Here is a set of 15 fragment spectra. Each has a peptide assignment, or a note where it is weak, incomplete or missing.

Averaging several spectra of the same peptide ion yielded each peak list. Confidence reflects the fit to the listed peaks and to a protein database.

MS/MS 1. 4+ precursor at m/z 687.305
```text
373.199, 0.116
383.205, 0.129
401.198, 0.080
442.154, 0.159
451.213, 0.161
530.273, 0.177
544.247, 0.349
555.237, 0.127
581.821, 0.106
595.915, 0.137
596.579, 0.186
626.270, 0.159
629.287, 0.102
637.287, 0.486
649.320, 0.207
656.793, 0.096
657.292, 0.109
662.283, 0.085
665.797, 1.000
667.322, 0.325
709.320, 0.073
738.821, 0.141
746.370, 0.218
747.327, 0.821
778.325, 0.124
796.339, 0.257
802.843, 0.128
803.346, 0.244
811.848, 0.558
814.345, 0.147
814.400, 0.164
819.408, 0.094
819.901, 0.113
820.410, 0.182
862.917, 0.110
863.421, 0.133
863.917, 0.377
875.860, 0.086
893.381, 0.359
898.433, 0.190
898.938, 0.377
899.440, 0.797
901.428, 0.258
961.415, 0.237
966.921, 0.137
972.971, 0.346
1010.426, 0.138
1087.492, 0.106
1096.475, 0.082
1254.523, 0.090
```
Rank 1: YYDLATSFYEYGWGESFHFAHR
Conf.: almost certain
Theoretical neutral mass: 2745.1925 Da
Explained peaks: {"LATS internal": 373.199, "y3": 383.205, "DLAT internal": 401.198, "b3": 442.154, "y7++": 451.213, "y4": 530.273, "y9++": 544.247, "b4": 555.237, "y14+++": 595.915, "b5": 626.270, "y10++": 637.287, "y11-H2O++": 656.793, "y11-NH3++": 657.292, "y11++": 665.797, "y5": 667.322, "b6-H2O": 709.320, "y12-NH3++": 738.821, "y12++": 747.327, "b7-H2O": 796.339, "y13-H2O++": 802.843, "y13-NH3++": 803.346, "y13++": 811.848, "b7": 814.345, "y6": 814.400, "y14++": 893.381, "y7": 901.428, "b8": 961.415, "y15++": 966.921, "y16++": 1010.426, "y9": 1087.492, "y18++": 1096.475}

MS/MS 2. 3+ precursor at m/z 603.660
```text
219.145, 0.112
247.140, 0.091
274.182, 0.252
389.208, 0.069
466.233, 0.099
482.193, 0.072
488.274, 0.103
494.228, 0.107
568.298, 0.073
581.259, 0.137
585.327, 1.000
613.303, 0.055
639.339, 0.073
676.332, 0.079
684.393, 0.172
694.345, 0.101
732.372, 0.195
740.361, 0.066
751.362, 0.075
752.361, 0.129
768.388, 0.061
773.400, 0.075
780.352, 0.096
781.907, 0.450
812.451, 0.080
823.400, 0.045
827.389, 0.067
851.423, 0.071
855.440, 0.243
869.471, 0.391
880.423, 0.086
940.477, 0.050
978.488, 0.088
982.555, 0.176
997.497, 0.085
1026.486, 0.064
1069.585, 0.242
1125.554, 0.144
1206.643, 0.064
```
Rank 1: VFVDAAHSIGQVPVDVR
Conf.: almost certain
Theoretical neutral mass: 1807.9581 Da
Explained peaks: {"a2": 219.145, "b2": 247.140, "y2": 274.182, "y3": 389.208, "y4": 488.274, "y5-NH3": 568.298, "y5": 585.327, "y12++": 639.339, "y6": 684.393, "y14++": 732.372, "b7": 740.361, "b15++": 768.388, "y15-NH3++": 773.400, "y15++": 781.907, "y7": 812.451, "b8": 827.389, "y16++": 855.440, "y8": 869.471, "b9": 940.477, "y9": 982.555, "b10": 997.497, "y10": 1069.585, "b11": 1125.554, "y11": 1206.643}

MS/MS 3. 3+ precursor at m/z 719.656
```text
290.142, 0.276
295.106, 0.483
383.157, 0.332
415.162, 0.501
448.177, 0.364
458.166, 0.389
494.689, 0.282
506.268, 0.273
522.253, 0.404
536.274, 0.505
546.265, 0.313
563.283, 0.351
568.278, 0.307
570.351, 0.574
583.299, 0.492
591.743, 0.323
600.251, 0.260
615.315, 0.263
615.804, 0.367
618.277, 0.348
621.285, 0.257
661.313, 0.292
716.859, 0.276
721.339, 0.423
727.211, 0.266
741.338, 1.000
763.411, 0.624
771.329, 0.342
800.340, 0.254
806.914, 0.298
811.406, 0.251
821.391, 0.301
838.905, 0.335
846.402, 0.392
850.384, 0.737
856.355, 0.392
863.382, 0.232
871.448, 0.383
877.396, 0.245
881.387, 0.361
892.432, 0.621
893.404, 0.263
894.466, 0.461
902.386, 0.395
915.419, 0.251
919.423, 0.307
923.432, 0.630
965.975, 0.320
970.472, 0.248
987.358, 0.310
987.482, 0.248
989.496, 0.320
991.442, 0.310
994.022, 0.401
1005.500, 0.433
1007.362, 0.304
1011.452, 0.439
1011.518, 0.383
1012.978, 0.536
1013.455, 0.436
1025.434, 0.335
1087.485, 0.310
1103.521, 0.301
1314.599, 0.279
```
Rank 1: YMYGGSSVC(cam)FINNQFVDR
Conf.: highly likely
Theoretical neutral mass: 2155.9455 Da
Explained peaks: {"y2": 290.142, "b2": 295.106, "b3": 458.166, "y4": 536.274, "y9-NH3++": 568.278, "y12-NH3++": 741.338, "y15++": 850.384, "y7": 892.432, "b9-H2O": 987.358, "y8-H2O": 987.482, "y8": 1005.500}

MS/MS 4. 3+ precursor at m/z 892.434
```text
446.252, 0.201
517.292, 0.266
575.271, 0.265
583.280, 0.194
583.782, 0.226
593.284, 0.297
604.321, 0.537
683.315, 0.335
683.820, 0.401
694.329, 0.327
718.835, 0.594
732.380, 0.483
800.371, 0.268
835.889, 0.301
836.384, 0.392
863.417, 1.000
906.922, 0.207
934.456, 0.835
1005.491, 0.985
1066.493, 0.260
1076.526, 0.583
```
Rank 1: VSTSFATGISDVAEAYAAAMQSALADK
Conf.: highly likely
Theoretical neutral mass: 2674.2796 Da
Explained peaks: {"y4": 446.252, "y5": 517.292, "b6-H2O": 575.271, "b6": 593.284, "y6": 604.321, "b7": 694.329, "y7": 732.380, "y8": 863.417, "y9": 934.456, "y10": 1005.491, "b11": 1066.493, "y11": 1076.526}

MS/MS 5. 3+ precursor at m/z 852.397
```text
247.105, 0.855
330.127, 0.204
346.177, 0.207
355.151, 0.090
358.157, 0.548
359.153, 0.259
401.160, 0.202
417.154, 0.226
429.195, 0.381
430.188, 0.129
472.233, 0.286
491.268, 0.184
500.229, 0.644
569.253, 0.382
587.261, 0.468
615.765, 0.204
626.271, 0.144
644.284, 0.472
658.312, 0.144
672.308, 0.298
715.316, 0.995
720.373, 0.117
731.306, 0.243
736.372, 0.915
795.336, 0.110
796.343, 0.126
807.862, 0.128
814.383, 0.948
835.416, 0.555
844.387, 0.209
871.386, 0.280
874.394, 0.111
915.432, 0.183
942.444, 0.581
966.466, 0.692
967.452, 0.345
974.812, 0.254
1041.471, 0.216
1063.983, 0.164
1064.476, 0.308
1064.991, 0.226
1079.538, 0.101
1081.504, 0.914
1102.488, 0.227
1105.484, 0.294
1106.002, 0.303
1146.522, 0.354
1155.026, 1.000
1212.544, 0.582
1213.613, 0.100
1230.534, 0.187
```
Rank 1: VEEAASGAVQC(cam)QLMDMVHPGVVPM
Conf.: almost certain
Theoretical neutral mass: 2554.1688 Da
Explained peaks: {"y2": 247.105, "EEA internal": 330.127, "y3": 346.177, "b3": 358.157, "EAAS internal": 359.153, "EEAA internal": 401.160, "QC(cam)Q internal": 417.154, "b4": 429.195, "a5": 472.233, "b5": 500.229, "b6-H2O": 569.253, "b6": 587.261, "b7-H2O": 626.271, "b7": 644.284, "b8": 715.316, "y7": 736.372, "b9": 814.383, "y15++": 871.386, "b10": 942.444, "y9": 966.466, "y20++": 1063.983, "y20++ isotope": 1064.476, "y20++ 2nd isotope": 1064.991, "y10": 1081.504, "b21++": 1105.484, "b21++ isotope": 1106.002, "b22-NH3++": 1146.522, "b22++": 1155.026, "y11": 1212.544, "b12": 1230.534}

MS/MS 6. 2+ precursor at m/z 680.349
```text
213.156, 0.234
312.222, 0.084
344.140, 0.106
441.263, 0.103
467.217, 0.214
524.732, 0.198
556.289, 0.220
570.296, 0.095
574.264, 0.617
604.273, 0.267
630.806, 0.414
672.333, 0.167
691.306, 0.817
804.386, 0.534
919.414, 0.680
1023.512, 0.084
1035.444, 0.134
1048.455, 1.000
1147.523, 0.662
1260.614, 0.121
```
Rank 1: VLVEDISHEYR
Conf.: almost certain
Theoretical neutral mass: 1358.6830 Da
Explained peaks: {"b2": 213.156, "b3": 312.222, "VED internal": 344.140, "b4": 441.263, "y3": 467.217, "y8++": 524.732, "b5": 556.289, "y9++": 574.264, "y4": 604.273, "y10++": 630.806, "y5": 691.306, "y6": 804.386, "y7": 919.414, "y8": 1048.455, "y9": 1147.523, "y10": 1260.614}

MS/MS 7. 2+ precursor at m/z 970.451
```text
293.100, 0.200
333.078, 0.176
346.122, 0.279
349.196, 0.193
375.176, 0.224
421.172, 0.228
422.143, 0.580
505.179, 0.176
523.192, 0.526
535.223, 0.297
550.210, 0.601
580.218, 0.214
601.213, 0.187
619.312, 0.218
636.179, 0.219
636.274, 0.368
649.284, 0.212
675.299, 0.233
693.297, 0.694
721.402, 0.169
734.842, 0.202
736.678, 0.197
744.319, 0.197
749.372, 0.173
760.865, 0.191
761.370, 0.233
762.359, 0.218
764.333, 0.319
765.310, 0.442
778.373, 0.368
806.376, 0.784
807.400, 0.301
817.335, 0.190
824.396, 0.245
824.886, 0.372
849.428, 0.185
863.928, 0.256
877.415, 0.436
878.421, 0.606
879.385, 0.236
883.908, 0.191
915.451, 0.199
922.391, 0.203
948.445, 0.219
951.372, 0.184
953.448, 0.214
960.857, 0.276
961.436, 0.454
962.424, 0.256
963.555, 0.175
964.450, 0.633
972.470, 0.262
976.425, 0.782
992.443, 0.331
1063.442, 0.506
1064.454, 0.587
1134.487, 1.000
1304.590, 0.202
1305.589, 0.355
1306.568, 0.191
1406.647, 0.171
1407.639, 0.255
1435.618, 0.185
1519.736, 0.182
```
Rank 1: YEEITGLASPETVENC(cam)K
Conf.: almost certain
Theoretical neutral mass: 1938.8881 Da
Explained peaks: {"b2": 293.100, "y3": 421.172, "b3": 422.143, "b4": 535.223, "y4": 550.210, "b5": 636.274, "y5": 649.284, "b6-H2O": 675.299, "b6": 693.297, "a7": 778.373, "b7": 806.376, "y15++": 824.396, "y15++ isotope": 824.886, "a8": 849.428, "b8": 877.415, "y7": 879.385, "precursor-H2O++": 961.436, "b9": 964.450, "y8": 976.425, "y9": 1063.442, "y9 isotope": 1064.454, "y10": 1134.487, "y12": 1304.590, "b14": 1519.736}

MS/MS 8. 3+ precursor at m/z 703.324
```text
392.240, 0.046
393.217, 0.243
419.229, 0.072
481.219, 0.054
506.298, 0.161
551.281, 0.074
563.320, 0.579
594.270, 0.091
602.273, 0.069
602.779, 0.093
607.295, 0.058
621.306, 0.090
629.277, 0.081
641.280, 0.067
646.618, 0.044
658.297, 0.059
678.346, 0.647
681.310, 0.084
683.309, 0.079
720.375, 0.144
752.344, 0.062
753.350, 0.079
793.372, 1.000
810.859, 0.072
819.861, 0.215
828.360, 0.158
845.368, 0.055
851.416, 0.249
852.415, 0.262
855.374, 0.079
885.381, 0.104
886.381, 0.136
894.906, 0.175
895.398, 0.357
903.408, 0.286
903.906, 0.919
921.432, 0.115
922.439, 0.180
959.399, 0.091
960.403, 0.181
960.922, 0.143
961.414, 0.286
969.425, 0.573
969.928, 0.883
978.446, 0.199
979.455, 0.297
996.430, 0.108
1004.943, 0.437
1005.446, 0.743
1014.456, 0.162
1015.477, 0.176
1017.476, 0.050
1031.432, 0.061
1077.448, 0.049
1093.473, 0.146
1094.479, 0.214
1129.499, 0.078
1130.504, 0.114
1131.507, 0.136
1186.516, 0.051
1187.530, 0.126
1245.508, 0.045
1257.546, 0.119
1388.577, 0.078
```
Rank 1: VAMPAHLMYDGQ(deam)DDGLFAR
Conf.: almost certain
Theoretical neutral mass: 2106.9503 Da
Explained peaks: {"y3": 393.217, "PAHL internal": 419.229, "y9-H2O++": 481.219, "y4": 506.298, "y5": 563.320, "b6": 607.295, "y11++": 629.277, "y17+++": 646.618, "b12++": 658.297, "y6": 678.346, "b7": 720.375, "y7": 793.372, "y14-H2O++": 810.859, "y14++": 819.861, "b8": 851.416, "b8 isotope": 852.415, "y15++": 855.374, "y16-H2O++": 894.906, "y16-NH3++": 895.398, "y16++": 903.906, "y8": 922.439, "y17-H2O++": 960.403, "y17-NH3++": 960.922, "y9-H2O": 961.414, "y17++": 969.425, "y17++ isotope": 969.928, "y9": 979.455, "y18-NH3++": 996.430, "y18++": 1004.943, "y18++ isotope": 1005.446, "b9": 1014.456, "y10-NH3": 1077.448, "y10": 1094.479, "b10": 1129.499, "b11": 1186.516, "y11": 1257.546, "y12": 1388.577}

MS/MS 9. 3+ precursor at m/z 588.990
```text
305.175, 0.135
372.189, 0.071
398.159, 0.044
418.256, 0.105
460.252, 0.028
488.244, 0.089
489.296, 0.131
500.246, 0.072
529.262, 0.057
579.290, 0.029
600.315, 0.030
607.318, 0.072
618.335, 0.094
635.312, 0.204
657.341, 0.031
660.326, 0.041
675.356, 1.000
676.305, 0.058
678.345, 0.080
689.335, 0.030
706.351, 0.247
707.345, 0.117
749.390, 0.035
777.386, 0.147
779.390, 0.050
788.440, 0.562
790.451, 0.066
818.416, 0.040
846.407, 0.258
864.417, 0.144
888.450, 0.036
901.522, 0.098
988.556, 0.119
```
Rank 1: VAM(ox)LGFAASLLGEAITGK
Conf.: almost certain
Theoretical neutral mass: 1763.9492 Da
Explained peaks: {"y3": 305.175, "y4": 418.256, "a5": 460.252, "b5": 488.244, "y5": 489.296, "a6": 607.318, "y6": 618.335, "b6": 635.312, "y7-H2O": 657.341, "y7": 675.356, "a7": 678.345, "b7": 706.351, "b7 isotope": 707.345, "a8": 749.390, "b8": 777.386, "y8": 788.440, "b9-H2O": 846.407, "b9": 864.417, "y9": 901.522, "y10": 988.556}

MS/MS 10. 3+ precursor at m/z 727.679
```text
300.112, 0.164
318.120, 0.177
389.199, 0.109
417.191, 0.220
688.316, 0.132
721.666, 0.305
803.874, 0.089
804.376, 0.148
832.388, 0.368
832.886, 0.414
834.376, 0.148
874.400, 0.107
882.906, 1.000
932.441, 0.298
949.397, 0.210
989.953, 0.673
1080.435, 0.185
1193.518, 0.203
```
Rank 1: TTDVTGNVTVIMN(deam)DKDEEAK
Conf.: highly likely
Theoretical neutral mass: 2180.0155 Da
Explained peaks: {"b3-H2O": 300.112, "a4": 389.199, "b4": 417.191, "y12-H2O++": 688.316, "precursor-H2O+++": 721.666, "y14++": 803.874, "y14++ isotope": 804.376, "y15++": 832.388, "y15++ isotope": 832.886, "y7": 834.376, "y16-NH3++": 874.400, "y16++": 882.906, "y17++": 932.441, "y8": 949.397, "y18++": 989.953, "y9": 1080.435, "y10": 1193.518}

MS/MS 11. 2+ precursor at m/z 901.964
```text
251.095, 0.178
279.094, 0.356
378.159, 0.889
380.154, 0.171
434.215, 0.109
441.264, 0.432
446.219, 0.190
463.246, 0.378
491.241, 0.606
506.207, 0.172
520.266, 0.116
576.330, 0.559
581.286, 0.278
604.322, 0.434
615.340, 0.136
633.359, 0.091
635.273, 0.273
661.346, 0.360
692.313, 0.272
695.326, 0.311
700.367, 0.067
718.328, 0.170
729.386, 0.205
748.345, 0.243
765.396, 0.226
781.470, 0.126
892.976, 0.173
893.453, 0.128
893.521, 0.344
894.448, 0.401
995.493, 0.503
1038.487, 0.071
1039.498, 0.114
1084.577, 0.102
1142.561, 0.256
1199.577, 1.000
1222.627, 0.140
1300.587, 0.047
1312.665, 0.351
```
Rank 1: YDVILGFTEAIFGTEK
Conf.: almost certain
Theoretical neutral mass: 1801.9138 Da
Explained peaks: {"a2": 251.095, "b2": 279.094, "b3": 378.159, "y4": 434.215, "DVIL internal": 441.264, "a4": 463.246, "b4": 491.241, "a5": 576.330, "y5": 581.286, "b5": 604.322, "a6": 633.359, "b6": 661.346, "y7": 765.396, "precursor-NH3++": 893.453, "y8": 894.448, "y9": 995.493, "b9": 1038.487, "y10": 1142.561, "y11": 1199.577, "b11": 1222.627, "y12": 1312.665}

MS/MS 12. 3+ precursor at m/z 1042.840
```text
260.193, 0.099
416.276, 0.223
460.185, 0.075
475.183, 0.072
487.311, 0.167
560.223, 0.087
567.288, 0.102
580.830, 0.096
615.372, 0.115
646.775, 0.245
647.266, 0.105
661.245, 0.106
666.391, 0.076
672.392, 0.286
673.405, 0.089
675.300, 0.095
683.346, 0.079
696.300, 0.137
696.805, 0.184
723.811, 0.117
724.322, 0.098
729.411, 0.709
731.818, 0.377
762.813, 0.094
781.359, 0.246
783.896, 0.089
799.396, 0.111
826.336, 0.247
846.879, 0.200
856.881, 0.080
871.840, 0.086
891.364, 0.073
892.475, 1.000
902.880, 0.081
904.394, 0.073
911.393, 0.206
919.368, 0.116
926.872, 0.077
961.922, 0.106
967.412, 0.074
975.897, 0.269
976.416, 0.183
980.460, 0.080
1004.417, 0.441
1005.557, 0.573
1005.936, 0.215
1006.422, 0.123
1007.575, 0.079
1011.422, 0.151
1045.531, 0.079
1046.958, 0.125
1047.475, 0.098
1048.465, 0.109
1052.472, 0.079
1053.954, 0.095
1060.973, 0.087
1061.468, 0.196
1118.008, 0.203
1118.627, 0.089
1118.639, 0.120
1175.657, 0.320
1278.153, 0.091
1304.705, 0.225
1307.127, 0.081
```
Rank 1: VAPN(deam)MPQHQAC(cam)LDVMEEGILYGGQAGVLK
Conf.: more likely than not
Explained peaks: {"y2": 260.193, "y4": 416.276, "AC(cam)LD internal": 460.185, "DVME internal": 475.183, "y5": 487.311, "y6": 615.372, "y7": 672.392, "y7 isotope": 673.405, "b13-NH3++": 723.811, "b13-NH3++ isotope": 724.322, "y8": 729.411, "y9": 892.475, "b16-H2O++": 902.880, "b17-H2O++": 967.412, "b17++": 976.416, "y10": 1005.557, "b19-H2O++": 1052.472, "b19++": 1061.468, "b20++": 1118.008, "y11": 1118.639, "y12": 1175.657, "y13": 1304.705, "y24++": 1307.127}

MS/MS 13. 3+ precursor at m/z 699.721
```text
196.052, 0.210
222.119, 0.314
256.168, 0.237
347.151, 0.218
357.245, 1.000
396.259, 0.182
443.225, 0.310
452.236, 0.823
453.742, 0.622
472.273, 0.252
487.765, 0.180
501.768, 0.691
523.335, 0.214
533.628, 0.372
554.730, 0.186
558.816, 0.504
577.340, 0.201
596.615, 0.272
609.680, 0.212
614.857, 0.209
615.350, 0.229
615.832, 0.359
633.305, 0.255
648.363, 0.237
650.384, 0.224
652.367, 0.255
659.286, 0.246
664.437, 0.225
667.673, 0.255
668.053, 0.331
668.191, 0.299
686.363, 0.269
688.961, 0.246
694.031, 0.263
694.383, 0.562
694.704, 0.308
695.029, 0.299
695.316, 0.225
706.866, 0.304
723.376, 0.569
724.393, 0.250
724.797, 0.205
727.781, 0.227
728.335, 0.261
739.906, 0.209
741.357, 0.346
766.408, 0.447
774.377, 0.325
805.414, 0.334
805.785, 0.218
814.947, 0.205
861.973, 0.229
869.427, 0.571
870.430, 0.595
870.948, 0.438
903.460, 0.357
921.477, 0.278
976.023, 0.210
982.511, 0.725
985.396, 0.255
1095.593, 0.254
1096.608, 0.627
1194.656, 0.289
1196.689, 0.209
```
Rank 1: VRPAVENHVLLSYFDPIK
Conf.: almost certain
Theoretical neutral mass: 2096.1419 Da
Explained peaks: {"b2": 256.168, "y3": 357.245, "b8-H2O++": 443.225, "b8++": 452.236, "y4": 472.273, "b9++": 501.768, "b5": 523.335, "b11++": 614.857, "b11++ isotope": 615.350, "b6": 652.367, "precursor-NH3+++": 694.031, "y12++": 723.376, "b13++": 739.906, "b7": 766.408, "y7": 869.427, "y7 isotope": 870.430, "b15++": 870.948, "b8": 903.460, "y16++": 921.477, "b17++": 976.023, "y8": 982.511, "y9": 1095.593, "y10": 1194.656}

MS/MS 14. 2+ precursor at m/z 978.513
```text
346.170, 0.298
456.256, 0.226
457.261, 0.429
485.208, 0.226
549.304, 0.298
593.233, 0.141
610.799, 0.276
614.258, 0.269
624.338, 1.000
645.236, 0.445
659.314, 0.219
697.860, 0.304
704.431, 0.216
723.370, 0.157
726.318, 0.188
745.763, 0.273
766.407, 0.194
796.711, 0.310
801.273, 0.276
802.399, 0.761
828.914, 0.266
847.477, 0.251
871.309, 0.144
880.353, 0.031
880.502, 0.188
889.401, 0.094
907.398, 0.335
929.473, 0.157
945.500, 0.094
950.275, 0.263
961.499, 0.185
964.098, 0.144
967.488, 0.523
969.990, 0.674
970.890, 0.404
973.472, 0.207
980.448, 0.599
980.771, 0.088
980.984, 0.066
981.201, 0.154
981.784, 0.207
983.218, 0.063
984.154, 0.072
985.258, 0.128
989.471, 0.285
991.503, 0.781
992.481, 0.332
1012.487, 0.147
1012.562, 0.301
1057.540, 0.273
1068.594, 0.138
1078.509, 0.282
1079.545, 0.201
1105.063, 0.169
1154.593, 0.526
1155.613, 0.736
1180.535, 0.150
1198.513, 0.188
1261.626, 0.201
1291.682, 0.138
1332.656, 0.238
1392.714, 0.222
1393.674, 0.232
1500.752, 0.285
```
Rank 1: VSLTYTHSTSLAAPAPPSR
Conf.: highly likely
Theoretical neutral mass: 1955.0112 Da
Explained peaks: {"y4": 456.256, "y6": 624.338, "y8": 766.407, "b7": 802.399, "y16++": 828.914, "precursor-NH3++": 969.990, "y12": 1154.593, "y12 isotope": 1155.613, "b12": 1261.626, "y13": 1291.682, "b13": 1332.656, "y14": 1392.714, "b15": 1500.752}

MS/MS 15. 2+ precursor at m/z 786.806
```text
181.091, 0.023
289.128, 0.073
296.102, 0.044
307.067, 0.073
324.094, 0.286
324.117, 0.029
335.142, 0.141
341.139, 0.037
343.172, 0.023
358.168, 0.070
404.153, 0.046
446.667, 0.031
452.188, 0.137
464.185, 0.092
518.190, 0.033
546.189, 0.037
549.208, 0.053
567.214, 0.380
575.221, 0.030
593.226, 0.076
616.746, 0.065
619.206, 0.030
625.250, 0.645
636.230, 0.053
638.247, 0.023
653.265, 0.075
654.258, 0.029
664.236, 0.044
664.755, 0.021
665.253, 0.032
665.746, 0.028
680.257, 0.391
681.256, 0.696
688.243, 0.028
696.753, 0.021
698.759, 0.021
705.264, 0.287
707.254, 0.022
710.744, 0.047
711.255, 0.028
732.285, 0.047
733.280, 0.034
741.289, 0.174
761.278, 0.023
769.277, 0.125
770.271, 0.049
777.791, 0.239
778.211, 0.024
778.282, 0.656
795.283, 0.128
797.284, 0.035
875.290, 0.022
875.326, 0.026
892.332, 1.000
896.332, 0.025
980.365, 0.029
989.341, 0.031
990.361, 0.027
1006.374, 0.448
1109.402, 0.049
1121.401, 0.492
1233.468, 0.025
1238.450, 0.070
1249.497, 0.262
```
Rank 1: YC(cam)KDNPDSEEC(cam)R
Conf.: almost certain
Theoretical neutral mass: 1571.5981 Da
Explained peaks: {"C(cam)K internal": 289.128, "a2": 296.102, "b2": 324.094, "y2": 335.142, "KDN internal": 358.168, "C(cam)KD internal": 404.153, "y7++": 446.667, "b3": 452.188, "y3": 464.185, "C(cam)KDN internal": 518.190, "b4-H2O": 549.208, "b4": 567.214, "y4-H2O": 575.221, "y4": 593.226, "y10++": 625.250, "a5": 653.265, "a5 isotope": 654.258, "b5-NH3": 664.236, "y5": 680.257, "b5": 681.256, "y11-NH3++": 696.753, "y11++": 705.264, "b6-NH3": 761.278, "precursor-H2O++": 777.791, "precursor-NH3++": 778.282, "y6": 795.283, "b7-H2O": 875.326, "y7": 892.332, "b8": 980.365, "y8-NH3": 989.341, "y8": 1006.374, "b9": 1109.402, "y9": 1121.401, "b10": 1238.450, "y10": 1249.497}

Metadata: Source organism: Zea mays. Precursors were fragmented using CID.